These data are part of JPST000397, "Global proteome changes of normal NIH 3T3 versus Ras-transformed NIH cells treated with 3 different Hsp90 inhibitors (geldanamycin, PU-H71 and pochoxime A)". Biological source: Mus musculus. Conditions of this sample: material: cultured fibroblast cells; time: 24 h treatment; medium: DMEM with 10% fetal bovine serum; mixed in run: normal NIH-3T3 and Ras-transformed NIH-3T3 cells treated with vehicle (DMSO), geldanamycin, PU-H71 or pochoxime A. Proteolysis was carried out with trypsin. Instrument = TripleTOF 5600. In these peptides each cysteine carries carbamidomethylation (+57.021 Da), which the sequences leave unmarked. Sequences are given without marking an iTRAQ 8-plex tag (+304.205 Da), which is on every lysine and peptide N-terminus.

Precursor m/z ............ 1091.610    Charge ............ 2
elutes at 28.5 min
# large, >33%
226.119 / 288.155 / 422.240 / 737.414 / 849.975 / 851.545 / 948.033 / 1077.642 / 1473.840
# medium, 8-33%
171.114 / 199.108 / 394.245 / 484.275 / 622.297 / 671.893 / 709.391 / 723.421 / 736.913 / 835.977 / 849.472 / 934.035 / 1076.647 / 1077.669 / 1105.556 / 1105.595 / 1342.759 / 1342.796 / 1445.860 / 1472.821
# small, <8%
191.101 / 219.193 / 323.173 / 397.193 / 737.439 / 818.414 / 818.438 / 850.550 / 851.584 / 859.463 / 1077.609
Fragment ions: 1473.840 [b9]; 288.155 [y3]; 948.033 [b13++]; 849.975 [b11++]; 851.545 [b3]; 1077.642 [b5]; 737.414 [b9++]; 226.119 [internal PQ]; 422.240 [internal PQPV]; 709.391 [y7]; 484.275 [y5]; 199.108 [internal PT]; 671.893 [b8++]; 622.297 [internal PPAMPQ]; 1105.556 [y11]; 1342.796 [b8]; 171.114 [internal PT-CO]; 191.101 [y2]
Top hit: GGKPEPPAMPQPVPTA (very likely)
Modified residues: only the fixed ones | Formula: C84[13C]14H160N24[15N]2O27S | Monoisotopic mass: 2181.2077 Da | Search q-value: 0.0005 | Organism: Mus musculus | Neutral mass: 2181.205 Da